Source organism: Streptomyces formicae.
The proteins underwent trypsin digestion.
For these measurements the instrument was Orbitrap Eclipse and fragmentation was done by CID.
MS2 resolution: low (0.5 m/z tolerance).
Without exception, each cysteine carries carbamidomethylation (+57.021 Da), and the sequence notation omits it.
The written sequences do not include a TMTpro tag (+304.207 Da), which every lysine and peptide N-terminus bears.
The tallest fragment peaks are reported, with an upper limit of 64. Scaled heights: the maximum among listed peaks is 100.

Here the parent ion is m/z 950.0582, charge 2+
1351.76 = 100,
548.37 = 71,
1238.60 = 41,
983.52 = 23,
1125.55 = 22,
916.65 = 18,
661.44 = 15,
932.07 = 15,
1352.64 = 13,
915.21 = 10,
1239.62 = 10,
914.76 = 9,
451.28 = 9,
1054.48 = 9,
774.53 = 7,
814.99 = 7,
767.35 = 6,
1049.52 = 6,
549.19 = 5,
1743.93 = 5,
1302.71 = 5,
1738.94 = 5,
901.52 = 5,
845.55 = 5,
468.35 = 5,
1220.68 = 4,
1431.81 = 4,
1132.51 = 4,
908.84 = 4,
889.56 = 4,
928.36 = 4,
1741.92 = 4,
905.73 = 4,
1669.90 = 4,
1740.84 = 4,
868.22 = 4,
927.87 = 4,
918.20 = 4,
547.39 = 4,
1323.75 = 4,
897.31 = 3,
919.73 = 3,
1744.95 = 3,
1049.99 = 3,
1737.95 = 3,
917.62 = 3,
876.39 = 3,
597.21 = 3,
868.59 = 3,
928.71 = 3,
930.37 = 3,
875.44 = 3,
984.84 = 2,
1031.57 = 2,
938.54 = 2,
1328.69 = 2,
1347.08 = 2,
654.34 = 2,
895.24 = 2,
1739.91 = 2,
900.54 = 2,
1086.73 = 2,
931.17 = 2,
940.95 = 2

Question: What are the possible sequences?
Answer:
  YEGLTDAALLPK [high]

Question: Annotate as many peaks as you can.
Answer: y1 (451.28), b1 (468.35), y2 (548.37), y2+i (549.19), b2 (597.21), b3 (654.34), y3 (661.44), b4 (767.35), y4 (774.53), y5 (845.55), b5 (868.59), y6 (916.65), y6+i (917.62), b6 (983.52), y7 (1031.57), b7 (1054.48), b8 (1125.55), b9-H2O (1220.68), b9 (1238.60), b9+i (1239.62), y10 (1302.71), a10 (1323.75), b10 (1351.76), b10+i (1352.64), y11 (1431.81)